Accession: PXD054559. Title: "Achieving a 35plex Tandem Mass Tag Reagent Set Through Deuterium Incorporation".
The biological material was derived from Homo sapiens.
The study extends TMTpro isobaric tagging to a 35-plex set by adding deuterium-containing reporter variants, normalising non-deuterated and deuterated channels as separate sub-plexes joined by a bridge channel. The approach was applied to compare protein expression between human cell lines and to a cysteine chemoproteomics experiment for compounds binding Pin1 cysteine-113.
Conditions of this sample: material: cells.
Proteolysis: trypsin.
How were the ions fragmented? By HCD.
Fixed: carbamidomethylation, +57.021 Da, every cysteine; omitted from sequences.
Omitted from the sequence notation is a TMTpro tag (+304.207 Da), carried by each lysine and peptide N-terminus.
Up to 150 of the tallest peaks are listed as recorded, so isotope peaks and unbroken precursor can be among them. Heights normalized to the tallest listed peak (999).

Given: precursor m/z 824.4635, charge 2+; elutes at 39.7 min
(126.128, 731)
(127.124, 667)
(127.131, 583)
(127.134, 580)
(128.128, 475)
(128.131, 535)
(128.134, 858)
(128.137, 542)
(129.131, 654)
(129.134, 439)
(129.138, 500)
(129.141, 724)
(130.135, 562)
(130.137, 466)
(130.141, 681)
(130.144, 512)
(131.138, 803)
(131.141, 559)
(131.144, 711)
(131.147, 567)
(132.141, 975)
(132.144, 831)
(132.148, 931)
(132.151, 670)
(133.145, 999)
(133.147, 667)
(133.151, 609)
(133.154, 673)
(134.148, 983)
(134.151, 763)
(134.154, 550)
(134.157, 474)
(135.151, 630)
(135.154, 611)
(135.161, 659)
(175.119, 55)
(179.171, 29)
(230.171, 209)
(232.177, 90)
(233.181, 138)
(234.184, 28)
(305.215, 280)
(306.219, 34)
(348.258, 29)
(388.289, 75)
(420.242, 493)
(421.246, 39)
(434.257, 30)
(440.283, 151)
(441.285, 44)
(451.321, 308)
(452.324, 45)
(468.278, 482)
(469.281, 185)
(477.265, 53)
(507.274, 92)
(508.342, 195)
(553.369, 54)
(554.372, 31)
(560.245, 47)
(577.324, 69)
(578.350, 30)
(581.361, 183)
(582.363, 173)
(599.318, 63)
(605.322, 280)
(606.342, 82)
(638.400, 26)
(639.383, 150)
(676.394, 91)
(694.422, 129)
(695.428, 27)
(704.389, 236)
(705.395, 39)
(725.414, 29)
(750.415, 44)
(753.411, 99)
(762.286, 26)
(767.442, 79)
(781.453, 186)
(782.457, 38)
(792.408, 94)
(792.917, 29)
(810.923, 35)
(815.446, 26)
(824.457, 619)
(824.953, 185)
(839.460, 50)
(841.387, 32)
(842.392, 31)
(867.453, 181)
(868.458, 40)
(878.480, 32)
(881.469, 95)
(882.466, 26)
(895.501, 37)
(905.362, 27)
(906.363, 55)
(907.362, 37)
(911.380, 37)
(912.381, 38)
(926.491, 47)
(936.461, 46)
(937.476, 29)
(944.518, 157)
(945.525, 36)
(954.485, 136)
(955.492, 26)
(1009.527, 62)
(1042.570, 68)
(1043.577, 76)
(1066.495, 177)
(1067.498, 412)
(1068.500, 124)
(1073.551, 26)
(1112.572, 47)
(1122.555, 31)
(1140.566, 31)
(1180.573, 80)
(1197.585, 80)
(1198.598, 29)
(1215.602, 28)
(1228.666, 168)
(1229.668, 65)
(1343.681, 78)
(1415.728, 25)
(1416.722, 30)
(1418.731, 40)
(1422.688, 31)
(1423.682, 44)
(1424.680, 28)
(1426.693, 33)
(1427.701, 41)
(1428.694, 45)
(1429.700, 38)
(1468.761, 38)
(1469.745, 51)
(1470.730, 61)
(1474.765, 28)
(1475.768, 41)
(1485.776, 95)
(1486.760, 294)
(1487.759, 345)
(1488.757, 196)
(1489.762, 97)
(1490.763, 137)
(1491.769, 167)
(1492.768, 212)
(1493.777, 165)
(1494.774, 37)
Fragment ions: 126.128 [tag reporter], 127.124 [tag reporter], 127.131 [tag reporter], 127.134 [tag reporter], 128.128 [tag reporter], 128.131 [tag reporter], 128.134 [tag reporter], 128.137 [tag reporter], 129.131 [tag reporter], 129.134 [tag reporter], 129.138 [tag reporter], 129.141 [tag reporter], 130.135 [tag reporter], 130.137 [tag reporter], 130.141 [tag reporter], 130.144 [tag reporter], 131.138 [tag reporter], 131.141 [tag reporter], 131.144 [tag reporter], 131.147 [tag reporter], 132.141 [tag reporter], 132.144 [tag reporter], 132.148 [tag reporter], 132.151 [tag reporter], 133.145 [tag reporter], 133.147 [tag reporter], 133.151 [tag reporter], 133.154 [tag reporter], 134.148 [tag reporter], 134.151 [tag reporter], 134.154 [tag reporter], 134.157 [tag reporter], 135.151 [tag reporter], 135.154 [tag reporter], 135.161 [tag reporter], 305.215 [intact tag], 306.219 [intact tag iso1], 420.242 [b1], 421.246 [b1 iso1], 451.321 [y1], 452.324 [y1 iso1], 477.265 [b2], 508.342 [y2], 577.324 [a3], 605.322 [b3], 676.394 [a4], 694.422 [y3], 695.428 [y3 iso1], 704.389 [b4], 705.395 [b4 iso1], 781.453 [y4], 782.457 [y4 iso1], 815.446 [prec-18^2], 824.457 [prec^2], 824.953 [prec^2 iso1], 839.460 [a5], 867.453 [b5], 868.458 [b5 iso1], 926.491 [a6], 944.518 [y5], 945.525 [y5 iso1], 954.485 [b6], 955.492 [b6 iso1], 1043.577 [y6], 1112.572 [a7], 1122.555 [b7-18], 1140.566 [b7], 1197.585 [b8], 1198.598 [b8 iso1], 1228.666 [y8], 1229.668 [y8 iso1]
Top candidate: DGQVYSWGK (confidence 90%)
Precursor mass error: +12.8 ppm
Explained intensity: 80%
Backbone bonds with an ion: 8 of 8
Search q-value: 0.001
From protein: E3 ubiquitin-protein ligase HERC2 (HERC2, O95714)
Residues: 675-683
Neutral mass: 1646.912 Da
Residues whose order the peaks leave open: none